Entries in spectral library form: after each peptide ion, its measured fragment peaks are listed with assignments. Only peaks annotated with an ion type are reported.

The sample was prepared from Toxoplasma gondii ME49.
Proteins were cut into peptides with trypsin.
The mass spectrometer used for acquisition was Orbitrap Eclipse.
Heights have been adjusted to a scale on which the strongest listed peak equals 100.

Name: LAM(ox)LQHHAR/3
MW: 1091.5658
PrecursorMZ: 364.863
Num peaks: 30
84.044 10 imm Q-17
86.096 100 imm L/I
101.071 8 imm Q
110.071 98 imm H
112.087 9 imm R-17
157.133 15 a_2
158.092 13 y_1-17
175.119 62 y_1
185.129 7 b_2
192.111 4 y_3^2
209.104 4 HA internal
219.080 16 AM(ox) internal
246.156 18 y_2
260.640 8 y_4^2
275.125 7 HH internal
316.159 9 y_5-17^2
324.671 4 y_5^2
332.163 4 b_3
381.211 11 y_6^2
383.216 36 y_3
422.731 14 y_7-64^2
454.732 5 y_7^2
458.249 25 y_8-64^2
490.251 5 y_8^2
503.246 4 y_4-17
520.274 59 y_4
631.308 11 y_5-17
648.332 37 y_5
744.396 4 y_6-17
761.416 29 y_6
Estimated confidence: 99%

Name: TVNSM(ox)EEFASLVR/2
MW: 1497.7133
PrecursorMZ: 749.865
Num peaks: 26
120.080 5 imm F
173.128 95 a_2
175.118 26 y_1
201.123 41 b_2
202.082 10 NS internal
274.187 9 y_2
315.166 11 b_3
349.118 7 NSM(ox) internal
387.273 11 y_3
402.198 5 b_4
474.304 30 y_4
545.341 34 y_5
583.774 5 y_10-18^2
640.802 14 y_11-18^2
692.410 70 y_6
717.863 7 precursor-64^2
821.450 51 y_7
932.478 13 y_8-18
950.494 100 y_8
1033.530 25 y_9-64
1097.528 31 y_9
1120.564 34 y_10-64
1184.561 39 y_10
1234.606 66 y_11-64
1281.577 10 y_11-17
1298.603 51 y_11
Estimated confidence: 99%